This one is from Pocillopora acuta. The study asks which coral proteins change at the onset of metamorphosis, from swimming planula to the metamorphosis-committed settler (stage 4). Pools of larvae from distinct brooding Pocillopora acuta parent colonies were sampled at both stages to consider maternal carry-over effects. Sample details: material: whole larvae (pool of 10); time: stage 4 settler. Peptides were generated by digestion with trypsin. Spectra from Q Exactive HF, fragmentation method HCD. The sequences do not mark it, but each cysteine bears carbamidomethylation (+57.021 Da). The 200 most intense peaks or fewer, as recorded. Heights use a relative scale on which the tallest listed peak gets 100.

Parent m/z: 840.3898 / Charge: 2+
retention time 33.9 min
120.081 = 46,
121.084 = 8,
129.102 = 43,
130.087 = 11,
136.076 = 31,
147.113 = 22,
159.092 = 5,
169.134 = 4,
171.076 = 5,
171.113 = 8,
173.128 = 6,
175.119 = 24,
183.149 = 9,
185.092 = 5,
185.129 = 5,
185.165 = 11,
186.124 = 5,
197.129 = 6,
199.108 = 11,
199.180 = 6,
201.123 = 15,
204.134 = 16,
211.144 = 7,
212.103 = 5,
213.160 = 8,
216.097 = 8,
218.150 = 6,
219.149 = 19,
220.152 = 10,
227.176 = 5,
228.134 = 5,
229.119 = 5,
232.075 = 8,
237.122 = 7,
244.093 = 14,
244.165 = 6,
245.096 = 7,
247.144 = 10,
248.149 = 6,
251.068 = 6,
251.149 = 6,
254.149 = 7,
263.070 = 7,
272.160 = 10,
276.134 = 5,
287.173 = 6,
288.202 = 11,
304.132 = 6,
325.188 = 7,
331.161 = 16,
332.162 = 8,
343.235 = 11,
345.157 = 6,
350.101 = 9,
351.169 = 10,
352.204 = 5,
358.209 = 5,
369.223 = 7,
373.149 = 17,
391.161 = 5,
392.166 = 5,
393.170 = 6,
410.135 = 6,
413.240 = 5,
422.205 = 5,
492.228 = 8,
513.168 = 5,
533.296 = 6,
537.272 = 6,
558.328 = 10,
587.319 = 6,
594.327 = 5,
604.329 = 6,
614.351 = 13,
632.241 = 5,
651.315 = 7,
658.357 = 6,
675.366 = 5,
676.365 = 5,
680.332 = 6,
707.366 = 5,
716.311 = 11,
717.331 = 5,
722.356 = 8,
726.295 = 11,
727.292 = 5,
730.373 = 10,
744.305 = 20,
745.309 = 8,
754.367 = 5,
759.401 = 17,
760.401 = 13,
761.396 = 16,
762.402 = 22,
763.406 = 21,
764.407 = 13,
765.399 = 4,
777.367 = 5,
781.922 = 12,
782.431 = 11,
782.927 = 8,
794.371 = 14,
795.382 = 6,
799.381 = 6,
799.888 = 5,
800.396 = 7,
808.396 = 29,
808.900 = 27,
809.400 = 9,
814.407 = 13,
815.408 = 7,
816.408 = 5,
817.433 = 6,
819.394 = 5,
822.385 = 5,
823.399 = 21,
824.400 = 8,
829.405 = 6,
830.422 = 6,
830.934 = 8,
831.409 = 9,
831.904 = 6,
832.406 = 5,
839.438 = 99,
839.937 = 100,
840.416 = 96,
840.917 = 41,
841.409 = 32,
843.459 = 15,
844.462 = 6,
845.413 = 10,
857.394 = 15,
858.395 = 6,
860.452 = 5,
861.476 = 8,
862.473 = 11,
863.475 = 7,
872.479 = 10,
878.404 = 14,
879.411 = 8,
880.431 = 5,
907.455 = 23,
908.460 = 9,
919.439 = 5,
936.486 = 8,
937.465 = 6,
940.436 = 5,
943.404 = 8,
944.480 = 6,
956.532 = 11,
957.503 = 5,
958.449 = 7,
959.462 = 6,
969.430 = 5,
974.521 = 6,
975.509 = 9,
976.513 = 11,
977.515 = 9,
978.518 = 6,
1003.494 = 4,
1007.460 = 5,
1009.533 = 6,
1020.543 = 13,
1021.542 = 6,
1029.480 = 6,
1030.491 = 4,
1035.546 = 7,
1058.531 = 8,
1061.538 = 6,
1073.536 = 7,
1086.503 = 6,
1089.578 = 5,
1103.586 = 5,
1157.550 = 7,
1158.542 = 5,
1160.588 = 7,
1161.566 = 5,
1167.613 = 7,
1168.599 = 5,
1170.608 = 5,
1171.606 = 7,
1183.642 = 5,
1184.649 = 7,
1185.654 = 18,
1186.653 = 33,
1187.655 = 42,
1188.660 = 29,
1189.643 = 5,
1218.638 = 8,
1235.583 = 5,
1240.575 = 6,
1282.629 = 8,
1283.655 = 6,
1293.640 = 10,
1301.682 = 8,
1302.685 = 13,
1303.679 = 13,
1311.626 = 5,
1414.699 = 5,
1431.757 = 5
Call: (pyro)-QFNFSHITAGATAM(ox)GK (90%)
Modifications: cyclisation to pyroglutamate on the N-terminus and oxidation on M14 | Calculated mass: 1678.7773 Da | Precursor mass error: -7.3 ppm | Matched intensity: 24% | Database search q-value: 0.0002 | Precursor neutral mass: 1678.765 Da
Assigned peaks:
ion	m/z
imm F	120.081
y1-H2O+	129.102
prec-CH4SO++	808.396
prec-CH4SO++ iso1	808.900
y1+	147.113
y9+	823.399
b6+	744.305
y9-CH4SO+	759.401
b3+	373.149
y2+	204.134
b7+	857.394
y9-CH4SO+ iso1	760.401
a6+	716.311
b6-H2O+	726.295
y1-NH3+	130.087
y3+	351.169
y10-CH4SO+	872.479
prec-CH4SO++ iso2	809.400
y10+	936.486
b6+ iso1	745.309
y8+	722.356
y9+ iso1	824.400
imm F iso1	121.084
y7+	651.315
b8+	958.449
y12+	1160.588
y11+	1073.536
b11+	1157.550
b12-H2O+	1240.575
y3-CH4SO+	287.173
b7+ iso1	858.395
b10+	1086.503
a7+	829.405
y11++	537.272
a3+	345.157
y8-CH4SO+	658.357
y7-CH4SO+	587.319
b9+	1029.480
y4+	422.205
b6-H2O+ iso1	727.292
b8-H2O+	940.436
b13-H2O+	1311.626
y2-H2O+	186.124
y10-NH3+	919.439
y4-CH4SO+	358.209
b9+ iso1	1030.491